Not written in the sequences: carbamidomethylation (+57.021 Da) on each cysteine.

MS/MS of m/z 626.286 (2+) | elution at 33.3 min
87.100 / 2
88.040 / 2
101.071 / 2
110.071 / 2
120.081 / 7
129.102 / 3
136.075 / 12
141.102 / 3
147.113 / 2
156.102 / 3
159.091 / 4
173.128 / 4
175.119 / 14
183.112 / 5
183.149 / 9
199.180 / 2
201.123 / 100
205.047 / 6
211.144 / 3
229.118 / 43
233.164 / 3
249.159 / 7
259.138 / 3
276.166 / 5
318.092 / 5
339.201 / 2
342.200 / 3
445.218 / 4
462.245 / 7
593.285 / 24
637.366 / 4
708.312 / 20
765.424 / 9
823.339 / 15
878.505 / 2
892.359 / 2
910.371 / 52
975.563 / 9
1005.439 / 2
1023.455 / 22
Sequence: DLLSDDMWTR
Posterior probability: 0.99
Runners-up: n/a
Intensity explained: 77%
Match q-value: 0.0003
Residues whose order the peaks leave open: D1-L2
Peak assignments:
y1	175.119
y2	276.166
y3	462.245
y4	593.285
y5	708.312
y6	823.339
y7	910.371
y8	1023.455
b2	229.118
b3	342.200
y2-17	259.138
y3-17	445.218
y7-18	892.359
y8-18	1005.439
a1	88.040
a2	201.123
int. SDD	318.092
immonium W	159.091

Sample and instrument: The sample derives from Plasmodium falciparum 3D7. Conditions of this sample: material: parasite lysate (asexual erythrocytic stages); genotype: GFP-expressing control; treatment: GFP-Trap immunoprecipitation; time: asynchronous culture; medium: RPMI 1640-albumax with human erythrocytes; extract: GFP-Trap eluate, in-gel tryptic digest. Protein digestion was performed with trypsin. Acquisition: HCD on Q Exactive HF.